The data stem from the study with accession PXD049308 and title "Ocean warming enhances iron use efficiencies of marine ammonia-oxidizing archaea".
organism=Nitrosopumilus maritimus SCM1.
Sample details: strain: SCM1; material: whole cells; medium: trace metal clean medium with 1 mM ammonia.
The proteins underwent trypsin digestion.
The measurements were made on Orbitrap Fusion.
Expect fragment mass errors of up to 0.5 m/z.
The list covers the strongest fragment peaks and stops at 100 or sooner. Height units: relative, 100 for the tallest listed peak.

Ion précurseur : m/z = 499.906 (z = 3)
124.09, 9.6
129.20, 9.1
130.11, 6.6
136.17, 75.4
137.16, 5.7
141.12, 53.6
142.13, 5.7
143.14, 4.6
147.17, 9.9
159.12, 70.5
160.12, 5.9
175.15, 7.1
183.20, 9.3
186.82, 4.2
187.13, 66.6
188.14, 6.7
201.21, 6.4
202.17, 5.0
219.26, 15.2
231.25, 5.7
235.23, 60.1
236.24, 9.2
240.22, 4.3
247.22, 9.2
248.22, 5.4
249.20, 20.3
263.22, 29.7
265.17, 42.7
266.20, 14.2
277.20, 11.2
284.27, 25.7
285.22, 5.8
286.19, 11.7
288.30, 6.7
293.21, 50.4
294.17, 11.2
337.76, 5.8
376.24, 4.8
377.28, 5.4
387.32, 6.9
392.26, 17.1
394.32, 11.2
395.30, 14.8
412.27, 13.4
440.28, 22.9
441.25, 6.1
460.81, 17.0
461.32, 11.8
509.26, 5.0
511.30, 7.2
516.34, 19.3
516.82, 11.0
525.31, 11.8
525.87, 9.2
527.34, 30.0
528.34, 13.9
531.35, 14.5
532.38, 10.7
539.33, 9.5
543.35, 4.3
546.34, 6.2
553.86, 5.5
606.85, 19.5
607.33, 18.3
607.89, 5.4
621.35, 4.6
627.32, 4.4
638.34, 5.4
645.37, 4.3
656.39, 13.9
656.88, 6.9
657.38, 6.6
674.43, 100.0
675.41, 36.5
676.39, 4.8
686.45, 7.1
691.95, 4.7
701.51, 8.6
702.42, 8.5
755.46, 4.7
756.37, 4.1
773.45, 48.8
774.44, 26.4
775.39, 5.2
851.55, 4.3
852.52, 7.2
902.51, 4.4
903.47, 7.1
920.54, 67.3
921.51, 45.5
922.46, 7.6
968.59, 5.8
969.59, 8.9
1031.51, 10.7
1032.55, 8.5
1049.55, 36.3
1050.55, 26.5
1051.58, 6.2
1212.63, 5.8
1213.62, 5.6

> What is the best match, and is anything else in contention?
GEVYEFVFDQHK [confident, 99%]

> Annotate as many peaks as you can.
129.20: y1-H2O+, 136.17: imm. Y, 147.17: y1+, 159.12: a2+, 187.13: b2+, 284.27: y2+, 286.19: b3+, 337.76: y5++, 387.32: y6++, 394.32: y3-H2O+, 395.30: y3-NH3+, 412.27: y3+, 460.81: y7++, 516.34: y8-H2O++, 525.31: y8++, 527.34: y4+, 528.34: y4+ isotope, 606.85: y9++, 656.39: y10++ or y5-H2O+, 674.43: y5+, 675.41: y5+ isotope, 755.46: y6-H2O+, 773.45: y6+, 774.44: y6+ isotope, 902.51: y7-H2O+, 903.47: y7-NH3+, 920.54: y7+, 921.51: y7+ isotope, 1031.51: y8-H2O+, 1032.55: y8-H2O+ isotope, 1049.55: y8+, 1050.55: y8+ isotope, 1212.63: y9+, 1213.62: y9+ isotope

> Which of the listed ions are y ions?
y1, y2, y3, y4, y5, y6, y7, y8 and y9.

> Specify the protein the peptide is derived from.
Uncharacterized protein (Nmar_0045, A9A536), residues 76 to 87.

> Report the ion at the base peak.
mz=674.43; ion=y5+; description=the last 5 residues (FDQHK), charge 1+

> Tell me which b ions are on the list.
b2 and b3.